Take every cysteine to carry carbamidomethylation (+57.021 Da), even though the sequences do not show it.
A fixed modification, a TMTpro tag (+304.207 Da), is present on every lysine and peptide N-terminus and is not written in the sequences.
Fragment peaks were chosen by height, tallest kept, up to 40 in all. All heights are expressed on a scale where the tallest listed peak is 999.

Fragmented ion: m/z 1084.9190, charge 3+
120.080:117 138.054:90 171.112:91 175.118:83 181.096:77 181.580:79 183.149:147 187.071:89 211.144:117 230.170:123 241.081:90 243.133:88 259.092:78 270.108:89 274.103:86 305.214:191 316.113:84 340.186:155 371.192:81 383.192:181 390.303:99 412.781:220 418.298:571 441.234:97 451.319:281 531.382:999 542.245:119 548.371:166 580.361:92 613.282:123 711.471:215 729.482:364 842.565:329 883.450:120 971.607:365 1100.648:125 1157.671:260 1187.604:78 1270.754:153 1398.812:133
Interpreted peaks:
b1 +I: 418.298
b2 +I: 531.382
b4 +PT: 729.482
b5 +L: 842.565
b6 +E: 971.607
b7 +E: 1100.648
b8 +G: 1157.671
b9 +L: 1270.754
b10 +Q: 1398.812
b4-H2O: 711.471
a1: 390.303
int GL: 171.112
int IP-CO: 183.149
int EG: 187.071
int IP: 211.144
int EE-H2O: 241.081
int LE: 243.133
int EE: 259.092
int SDA: 274.103
int EEG: 316.113
int PLE: 340.186
int PTAT: 371.192
int PSPT: 383.192
int PTLE: 441.234
int PLESD: 542.245
int PLESDA: 613.282
intact tag: 305.214
Suggested sequence: IIPTLEEGLQLPSPTATSQLPLESDAVE, 0.90
Modifications: only the fixed ones | Chemical formula: C138[13C]7H239N31[15N]2O50 | Calculated monoisotopic mass: 3251.7349 Da | Precursor error: +0.1 ppm | Explained intensity: 77% | Backbone bonds with an ion: 9 of 27 | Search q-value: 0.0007 | Protein: Heterogeneous nuclear ribonucleoprotein K (Hnrnpk, P61979) | Location: 104-131 | Organism: Mus musculus | Observed mass: 3251.735 Da

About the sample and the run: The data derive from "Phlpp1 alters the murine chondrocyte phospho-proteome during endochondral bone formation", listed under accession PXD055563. The analysed material came from Mus musculus. Enzyme used for proteolysis: trypsin. Instrument of acquisition: Orbitrap Fusion Lumos.